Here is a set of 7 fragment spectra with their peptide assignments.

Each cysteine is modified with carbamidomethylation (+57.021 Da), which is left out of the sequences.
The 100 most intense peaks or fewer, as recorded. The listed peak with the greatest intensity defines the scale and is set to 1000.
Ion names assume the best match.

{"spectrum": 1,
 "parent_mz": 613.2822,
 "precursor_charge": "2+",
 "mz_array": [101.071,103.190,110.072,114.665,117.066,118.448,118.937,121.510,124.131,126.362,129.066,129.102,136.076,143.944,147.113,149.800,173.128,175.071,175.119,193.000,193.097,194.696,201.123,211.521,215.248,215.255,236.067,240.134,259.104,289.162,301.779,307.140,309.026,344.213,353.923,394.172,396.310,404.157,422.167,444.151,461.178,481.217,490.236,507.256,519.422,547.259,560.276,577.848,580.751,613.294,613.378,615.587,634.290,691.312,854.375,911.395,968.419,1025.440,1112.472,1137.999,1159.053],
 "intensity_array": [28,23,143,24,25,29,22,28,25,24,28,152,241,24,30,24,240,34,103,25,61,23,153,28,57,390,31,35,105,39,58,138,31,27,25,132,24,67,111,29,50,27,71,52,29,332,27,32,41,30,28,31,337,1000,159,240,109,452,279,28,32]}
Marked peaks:
y1+ +R 175.119
y3+ +GG 289.162
y6+ +GGS 490.236
y7+ +G 547.259
y8+ +S 634.290
y9+ +G 691.312
y10+ +Y 854.375
y11+ +G 911.395
y12+ +G 968.419
y13+ +G 1025.440
y14+ +S 1112.472
b2+ +IS 201.123
b3-H2O+ 240.134
a2+ 173.128
SGGG internal 259.104
Y immonium 136.076
First choice: ISGGGYGSGGGSGGR (confidence 99%)
Formula: C48H76N18O20 | Bonds covered: 11 of 14 | From protein: Keratin, type II cytoskeletal 2 epidermal (KRT2, P35908) | Precursor neutral mass: 1224.550 Da | Peptide ends: one end was not made by the enzyme | Stretches of unproven order: G10-S12

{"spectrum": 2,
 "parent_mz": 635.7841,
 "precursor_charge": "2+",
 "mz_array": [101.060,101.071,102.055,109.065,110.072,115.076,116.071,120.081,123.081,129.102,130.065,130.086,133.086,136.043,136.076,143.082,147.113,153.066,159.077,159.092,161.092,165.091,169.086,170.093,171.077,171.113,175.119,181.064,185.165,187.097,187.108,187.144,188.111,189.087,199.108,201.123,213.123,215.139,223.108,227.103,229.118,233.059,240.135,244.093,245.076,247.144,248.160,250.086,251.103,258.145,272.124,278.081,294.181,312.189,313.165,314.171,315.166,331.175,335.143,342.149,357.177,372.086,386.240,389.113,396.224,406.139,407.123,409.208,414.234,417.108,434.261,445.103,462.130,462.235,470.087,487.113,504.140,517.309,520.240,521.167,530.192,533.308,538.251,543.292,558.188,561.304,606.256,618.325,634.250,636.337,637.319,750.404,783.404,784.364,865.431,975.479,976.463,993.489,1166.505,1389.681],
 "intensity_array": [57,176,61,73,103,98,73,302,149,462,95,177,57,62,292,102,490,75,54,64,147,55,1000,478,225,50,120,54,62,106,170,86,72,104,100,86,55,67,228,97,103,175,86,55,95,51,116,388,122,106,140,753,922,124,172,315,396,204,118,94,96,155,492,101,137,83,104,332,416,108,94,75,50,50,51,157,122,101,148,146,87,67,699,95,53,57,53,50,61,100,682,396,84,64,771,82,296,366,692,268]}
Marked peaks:
y1+ +K 147.113
y2+ +F 294.181
y3+ +D 409.208
y4+ +E 538.251
y6+ +LV 750.404
y7+ +D 865.431
y8+ +Q 993.489
b2+ +NM[Dioxidation] 278.081
b3+ +Q 406.139
b4+ +D 521.167
y1-H2O+ 129.102
y1-NH3+ 130.086
y4-H2O+ 520.240
y8-H2O+ 975.479
y8-NH3+ 976.463
b3-NH3+ 389.113
b4-NH3+ 504.140
a2+ 250.086
QDL internal 357.177
M[Dioxidation]QD internal 407.123
Q immonium 101.071
E immonium 102.055
F immonium 120.081
First choice: NM[Dioxidation]QDLVEDFK (confidence 85%)
Formula: C53H83N13O21S | Bonds covered: 7 of 9 | From protein: Keratin, type II cytoskeletal 5 (KRT5, P13647) | Precursor neutral mass: 1269.554 Da | Stretches of unproven order: N1-M2, L5-V6

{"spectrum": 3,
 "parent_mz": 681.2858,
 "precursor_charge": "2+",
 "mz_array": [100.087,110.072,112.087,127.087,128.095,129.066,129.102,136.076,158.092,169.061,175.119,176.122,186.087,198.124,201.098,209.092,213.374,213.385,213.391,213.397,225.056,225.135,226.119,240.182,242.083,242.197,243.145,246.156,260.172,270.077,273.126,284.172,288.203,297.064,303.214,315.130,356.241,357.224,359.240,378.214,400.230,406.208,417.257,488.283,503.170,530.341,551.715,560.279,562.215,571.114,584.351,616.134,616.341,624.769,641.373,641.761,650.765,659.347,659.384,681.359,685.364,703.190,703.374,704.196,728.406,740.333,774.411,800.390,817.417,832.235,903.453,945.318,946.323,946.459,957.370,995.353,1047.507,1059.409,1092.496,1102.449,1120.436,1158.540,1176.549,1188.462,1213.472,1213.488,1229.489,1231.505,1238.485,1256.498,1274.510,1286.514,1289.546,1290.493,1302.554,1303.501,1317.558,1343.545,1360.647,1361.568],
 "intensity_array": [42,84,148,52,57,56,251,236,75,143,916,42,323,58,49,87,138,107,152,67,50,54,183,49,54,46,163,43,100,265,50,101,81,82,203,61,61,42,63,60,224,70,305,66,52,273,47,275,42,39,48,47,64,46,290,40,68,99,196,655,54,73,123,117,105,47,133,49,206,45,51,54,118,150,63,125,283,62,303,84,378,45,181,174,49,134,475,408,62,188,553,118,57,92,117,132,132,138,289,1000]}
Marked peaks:
y1+ +R 175.119
y2+ +K 303.214
y3+ +N 417.257
y4+ +I 530.341
y5+ +E 659.384
y6+ +D 774.411
b2+ +NK 243.145
b3+ +Y 406.208
b5+ +E[Cation:Fe]D 703.190
b6+ +E 832.235
b7+ +I 945.318
y1-NH3+ 158.092
y3-NH3+ 400.230
y5-H2O+ 641.373
b2-H2O+ 225.135
b2-NH3+ 226.119
a3+ 378.214
precursor+ 1361.568
R-NH3 immonium 112.087
Y immonium 136.076
y1+ isotope 176.122
First choice: NKYEDEINKR with an iron(III) ion in place of three protons (+52.911 Da) (unlocalised) (confidence 90%)
Precursor neutral mass: 1360.557 Da

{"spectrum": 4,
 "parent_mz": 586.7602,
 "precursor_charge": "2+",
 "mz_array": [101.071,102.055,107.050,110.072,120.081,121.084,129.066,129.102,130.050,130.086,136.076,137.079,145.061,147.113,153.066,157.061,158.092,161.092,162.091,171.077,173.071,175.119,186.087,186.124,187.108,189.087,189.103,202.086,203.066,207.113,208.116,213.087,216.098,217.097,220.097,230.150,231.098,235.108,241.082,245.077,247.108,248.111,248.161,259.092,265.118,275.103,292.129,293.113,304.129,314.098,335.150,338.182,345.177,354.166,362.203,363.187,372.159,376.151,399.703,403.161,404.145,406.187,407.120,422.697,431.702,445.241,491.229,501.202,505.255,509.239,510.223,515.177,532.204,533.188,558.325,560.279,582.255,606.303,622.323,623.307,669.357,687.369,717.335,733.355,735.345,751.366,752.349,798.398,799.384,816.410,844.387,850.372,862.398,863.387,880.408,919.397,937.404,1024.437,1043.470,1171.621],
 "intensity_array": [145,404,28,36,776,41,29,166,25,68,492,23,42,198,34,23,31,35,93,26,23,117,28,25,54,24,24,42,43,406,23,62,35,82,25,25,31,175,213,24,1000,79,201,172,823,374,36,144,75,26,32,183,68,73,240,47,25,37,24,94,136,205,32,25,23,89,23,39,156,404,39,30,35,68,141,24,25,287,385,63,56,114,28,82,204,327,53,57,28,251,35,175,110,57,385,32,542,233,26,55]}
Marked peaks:
y1+ +K 147.113
y2+ +T 248.161
y3+ +N 362.203
y4+ +M[Oxidation] 509.239
y5+ +L 622.323
y6+ +E 751.366
y7+ +Q[Deamidated] 880.408
y8+ +Y 1043.470
b2+ +EY 293.113
y1-H2O+ 129.102
y1-NH3+ 130.086
y2-H2O+ 230.150
y3-NH3+ 345.177
y4-CH4SO+ 445.241
y4-H2O+ 491.229
y5-CH4SO+ 558.325
y6-CH4SO+ 687.369
y6-H2O+ 733.355
y7-CH4SO+ 816.410
y7-H2O+ 862.398
y7-NH3+ 863.387
y7-H2O++ 431.702
b2-H2O+ 275.103
b3-H2O+ 404.145
b4-H2O+ 533.188
a1+ 102.055
a2+ 265.118
Y immonium 136.076
Y immonium isotope 137.079
First choice: EYQ[Deamidated]ELM[Oxidation]NTK (confidence 99%)
Formula: C49H77N11O20S | Bonds covered: 8 of 8 | From protein: Keratin, type II cytoskeletal 5 (KRT5, P13647) | Precursor neutral mass: 1171.506 Da | Stretches of unproven order: none

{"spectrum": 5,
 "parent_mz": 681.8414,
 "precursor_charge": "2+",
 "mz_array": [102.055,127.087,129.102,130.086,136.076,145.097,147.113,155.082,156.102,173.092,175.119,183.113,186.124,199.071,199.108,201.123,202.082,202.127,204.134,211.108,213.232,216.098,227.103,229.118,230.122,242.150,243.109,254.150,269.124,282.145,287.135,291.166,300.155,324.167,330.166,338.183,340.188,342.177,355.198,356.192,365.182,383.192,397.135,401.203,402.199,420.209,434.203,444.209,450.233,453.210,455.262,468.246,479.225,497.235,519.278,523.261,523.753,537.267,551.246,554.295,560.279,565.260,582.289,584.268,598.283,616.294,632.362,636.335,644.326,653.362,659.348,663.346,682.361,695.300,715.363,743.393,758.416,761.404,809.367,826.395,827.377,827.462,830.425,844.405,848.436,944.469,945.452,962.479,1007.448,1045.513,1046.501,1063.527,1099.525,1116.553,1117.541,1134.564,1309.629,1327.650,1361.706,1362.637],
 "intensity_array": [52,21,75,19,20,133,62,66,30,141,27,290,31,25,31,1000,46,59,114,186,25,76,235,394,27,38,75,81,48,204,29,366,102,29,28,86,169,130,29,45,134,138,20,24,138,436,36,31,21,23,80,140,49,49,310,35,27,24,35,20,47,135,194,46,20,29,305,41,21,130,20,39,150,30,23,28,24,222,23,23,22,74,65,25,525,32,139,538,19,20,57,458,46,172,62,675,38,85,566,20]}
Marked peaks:
y1+ +K 147.113
y2+ +G 204.134
y3+ +S 291.166
y4+ +Q[Deamidated] 420.209
y5+ +V 519.278
y6+ +L 632.362
y7+ +E 761.404
y8+ +S 848.436
y9+ +N 962.479
y10+ +T 1063.527
y11+ +A 1134.564
b2+ +EV 229.118
b3+ +A 300.155
b4+ +T 401.203
b8+ 844.405
y1-H2O+ 129.102
y1-NH3+ 130.086
y2-H2O+ 186.124
y4-H2O+ 402.199
y7-H2O+ 743.393
y8-H2O+ 830.425
y9-H2O+ 944.469
y9-NH3+ 945.452
y10-H2O+ 1045.513
y10-NH3+ 1046.501
y10-H2O++ 523.261
y10-NH3++ 523.753
y11-H2O+ 1116.553
y11-NH3+ 1117.541
b2-H2O+ 211.108
b3-H2O+ 282.145
b4-H2O+ 383.192
b5-H2O+ 497.235
b6-H2O+ 584.268
b8-H2O+ 826.395
b8-NH3+ 827.377
a1+ 102.055
a2+ 201.123
AT-CO internal 145.097
AT-H2O internal 155.082
AT internal 173.092
NS internal 202.082
TN internal 216.098
ATN-H2O internal 269.124
ATN internal 287.135
SEL internal 330.166
NSEL internal 444.209
a2+ isotope 202.127
b2+ isotope 230.122
First choice: EVATNSELVQ[Deamidated]SGK (confidence 99%)
Formula: C56H95N15O24 | Bonds covered: 11 of 12 | Precursor neutral mass: 1361.668 Da | Stretches of unproven order: E1-V2

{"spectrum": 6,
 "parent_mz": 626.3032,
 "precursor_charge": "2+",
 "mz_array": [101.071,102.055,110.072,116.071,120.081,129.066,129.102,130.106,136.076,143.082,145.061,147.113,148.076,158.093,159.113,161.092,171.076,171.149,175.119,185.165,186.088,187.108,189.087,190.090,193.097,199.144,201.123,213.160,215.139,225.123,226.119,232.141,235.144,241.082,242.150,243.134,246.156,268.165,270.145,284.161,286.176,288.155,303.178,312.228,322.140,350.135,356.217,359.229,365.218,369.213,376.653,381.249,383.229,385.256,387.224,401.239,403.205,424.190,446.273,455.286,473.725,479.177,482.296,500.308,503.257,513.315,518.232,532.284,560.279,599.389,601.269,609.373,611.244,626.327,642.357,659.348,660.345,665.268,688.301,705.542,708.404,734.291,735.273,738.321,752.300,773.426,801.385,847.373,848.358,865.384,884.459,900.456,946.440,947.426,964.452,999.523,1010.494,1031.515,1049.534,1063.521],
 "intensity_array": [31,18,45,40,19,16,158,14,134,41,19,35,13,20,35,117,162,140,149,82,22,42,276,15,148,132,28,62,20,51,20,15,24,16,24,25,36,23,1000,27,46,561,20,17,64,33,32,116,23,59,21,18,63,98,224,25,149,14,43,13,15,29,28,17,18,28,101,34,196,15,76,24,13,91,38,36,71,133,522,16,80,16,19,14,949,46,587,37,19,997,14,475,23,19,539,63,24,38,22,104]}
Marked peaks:
y1+ +R 175.119
y3+ +NN 403.205
y4+ +D 518.232
y5+ +M[Oxidation] 665.268
y6+ +S 752.300
y6++ 376.653
y7+ +L 865.384
y8+ +V 964.452
y9+ +V 1063.521
b2+ +TS 189.087
b3+ +V 288.155
b4+ +V 387.224
b5+ +L 500.308
y1-NH3+ 158.093
y5-CH4SO+ 601.269
y6-CH4SO+ 688.301
y6-H2O+ 734.291
y6-NH3+ 735.273
y7-CH4SO+ 801.385
y7-H2O+ 847.373
y7-NH3+ 848.358
y7-H2O++ 424.190
y8-CH4SO+ 900.456
y8-H2O+ 946.440
y8-NH3+ 947.426
y8-H2O++ 473.725
y9-CH4SO+ 999.523
b2-H2O+ 171.076
b3-H2O+ 270.145
b4-H2O+ 369.213
b5-H2O+ 482.296
a2+ 161.092
a4+ 359.229
SV-CO internal 159.113
VV-CO internal 171.149
VL-CO internal 185.165
SV internal 187.108
VV internal 199.144
LS internal 201.123
VL internal 213.160
SVV-H2O internal 268.165
SVV internal 286.176
VVL internal 312.228
b2+ isotope 190.090
First choice: TSVVLSM[Oxidation]DNNR (confidence 99%)
Formula: C49H86N16O20S | Bonds covered: 8 of 10 | Precursor neutral mass: 1250.592 Da | Peptide ends: one end was not made by the enzyme | Stretches of unproven order: T1-S2

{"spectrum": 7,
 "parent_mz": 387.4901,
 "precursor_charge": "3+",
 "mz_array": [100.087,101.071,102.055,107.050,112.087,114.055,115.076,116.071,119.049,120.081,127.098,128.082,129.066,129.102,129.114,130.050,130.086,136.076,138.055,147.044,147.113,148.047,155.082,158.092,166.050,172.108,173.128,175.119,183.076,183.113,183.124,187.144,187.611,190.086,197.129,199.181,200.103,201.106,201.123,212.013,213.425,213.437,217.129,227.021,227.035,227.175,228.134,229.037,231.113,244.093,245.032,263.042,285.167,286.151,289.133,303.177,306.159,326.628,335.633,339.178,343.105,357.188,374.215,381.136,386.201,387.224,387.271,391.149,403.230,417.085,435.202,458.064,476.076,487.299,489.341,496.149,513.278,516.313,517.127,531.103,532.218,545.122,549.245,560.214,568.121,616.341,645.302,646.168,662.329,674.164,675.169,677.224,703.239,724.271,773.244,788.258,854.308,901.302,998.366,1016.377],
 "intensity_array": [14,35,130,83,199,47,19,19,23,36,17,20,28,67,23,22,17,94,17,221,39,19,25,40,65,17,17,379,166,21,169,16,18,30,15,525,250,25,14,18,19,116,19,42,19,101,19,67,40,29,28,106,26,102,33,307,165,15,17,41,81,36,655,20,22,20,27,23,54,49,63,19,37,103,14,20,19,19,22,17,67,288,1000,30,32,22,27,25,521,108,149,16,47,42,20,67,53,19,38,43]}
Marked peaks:
y1+ +R 175.119
y2+ +Q 303.177
y3+ +A 374.215
y3++ 187.611
y4+ +I 487.299
y5+ +E 616.341
b2+ +AQ 200.103
b4+ +YE[Cation:Fe] 545.122
b5+ +E 674.164
y1-NH3+ 158.092
y2-H2O+ 285.167
y2-NH3+ 286.151
y3-NH3+ 357.188
b2-NH3+ 183.076
a2+ 172.108
a4+ 517.127
a5+ 646.168
Q immonium 101.071
E immonium 102.055
R-NH3 immonium 112.087
R immonium 129.114
Y immonium 136.076
b2+ isotope 201.106
First choice: AQYEEIAQR, carrying an iron(III) ion in place of three protons (+52.911 Da) at an undetermined site (confidence 90%)
Precursor neutral mass: 1159.448 Da

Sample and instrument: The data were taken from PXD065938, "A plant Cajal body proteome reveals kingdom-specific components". Species of origin: Nicotiana benthamiana. The digesting enzyme was trypsin. Note that fragments of known charge are reported as if singly charged.